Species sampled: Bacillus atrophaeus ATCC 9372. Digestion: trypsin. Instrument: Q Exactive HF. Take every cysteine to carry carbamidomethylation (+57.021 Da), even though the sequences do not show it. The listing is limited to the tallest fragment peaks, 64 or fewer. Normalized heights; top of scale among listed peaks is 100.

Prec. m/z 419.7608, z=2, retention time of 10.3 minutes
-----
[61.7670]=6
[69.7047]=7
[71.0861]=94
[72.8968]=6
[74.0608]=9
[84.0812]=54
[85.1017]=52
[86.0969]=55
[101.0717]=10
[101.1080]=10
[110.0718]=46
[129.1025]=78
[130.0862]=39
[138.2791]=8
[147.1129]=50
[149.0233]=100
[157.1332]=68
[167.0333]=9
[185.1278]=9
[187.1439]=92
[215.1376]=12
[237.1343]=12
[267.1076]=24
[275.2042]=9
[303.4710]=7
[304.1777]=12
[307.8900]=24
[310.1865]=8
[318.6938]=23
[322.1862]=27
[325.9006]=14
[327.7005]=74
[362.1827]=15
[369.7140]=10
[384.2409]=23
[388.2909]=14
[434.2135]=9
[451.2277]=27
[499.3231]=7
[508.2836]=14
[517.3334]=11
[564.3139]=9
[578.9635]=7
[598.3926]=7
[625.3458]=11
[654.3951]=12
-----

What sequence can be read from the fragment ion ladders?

For the precursor at m/z 419.7608 in charge state 2+, the neutral mass is 837.507 Da.

y-ion ladder, read starting at the C-terminus, from H2O plus a proton (19.018):
y1 147.1129: +128.0951 = K
y2 275.2042: +128.0913 = K
y3 388.2909: +113.0867 = L/I
y4 517.3334: +129.0425 = E
y5 654.3951: +137.0617 = H
Delta mass, final y ion to intact peptide (MH+): 184.12 = a gap that may be A + L/I (this step gives no order)

b series (read from the N-terminus; start 1.007, a proton):
b2 185.1278: +184.1205 = a gap that may be A + L/I (this step gives no order)
b3 322.1862: +137.0584 = H
b4 451.2277: +129.0415 = E
b5 564.3139: +113.0862 = L/I
End of the b ladder to MH+ - H2O: 256.19 = maybe K + K

The steps fix {184.1205}HELKK, where a mass stands for residues that they leave open. L is written for L/I.

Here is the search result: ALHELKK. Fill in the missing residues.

184.1205 = AL (calculated 184.121)
The peptide's calculated mass is 837.507 Da.

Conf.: secure
Fragment matches:
y1 +K 147.1129
y2 +K 275.2042
y3 +L 388.2909
y4 +E 517.3334
y5 +H 654.3951
y5(2+) 327.7005
y6(2+) +L 384.2409
b2 +AL 185.1278
b3 +H 322.1862
b4 +E 451.2277
b5 +L 564.3139
y1-18 129.1025
y1-17 130.0862
y4-18 499.3231
y5-18(2+) 318.6938
b3-18 304.1777
a2 157.1332
HE internal 267.1076
HELK internal 508.2836
imm(K-17) 84.0812
imm(L/I) 86.0969
imm(K) 101.1080
imm(H) 110.0718